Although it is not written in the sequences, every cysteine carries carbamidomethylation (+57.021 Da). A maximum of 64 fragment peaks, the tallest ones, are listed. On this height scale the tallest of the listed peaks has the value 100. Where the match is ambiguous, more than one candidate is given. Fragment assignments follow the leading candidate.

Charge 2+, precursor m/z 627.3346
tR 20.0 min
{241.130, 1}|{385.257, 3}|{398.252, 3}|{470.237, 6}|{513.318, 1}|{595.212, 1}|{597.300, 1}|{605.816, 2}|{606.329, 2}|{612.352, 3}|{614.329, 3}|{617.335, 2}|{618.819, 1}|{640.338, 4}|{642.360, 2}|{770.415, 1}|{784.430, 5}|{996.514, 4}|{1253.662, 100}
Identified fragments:
  614.329 y(5)
  784.430 y(7) +AV
  996.514 y(9) +PD
  470.237 b(4)
  640.338 b(6) +AV
  597.300 y(5)-NH3
  241.130 b(2)-NH3
  612.352 a(6)
  618.819 p-NH3^2
  1253.662 p
Rank 1: TRPDAVPLNDR (0.90)
Mods: none
Elemental formula: C52H88N18O18
Explained intensity: 88%
Cleavages seen: 3 of 10
Source protein: Probable branched-chain-amino-acid aminotransferase (CCNA_03047, A0A0H3CDT0)
Protein's organism: Caulobacter vibrioides
Measured neutral mass: 1252.655 Da

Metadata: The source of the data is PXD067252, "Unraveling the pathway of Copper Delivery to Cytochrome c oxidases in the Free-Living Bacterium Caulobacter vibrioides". Organism(s): Caulobacter vibrioides NA1000. Experimental condition: strain: NA1000; material: whole cells. The enzyme used for digestion was trypsin. Recorded on timsTOF Pro.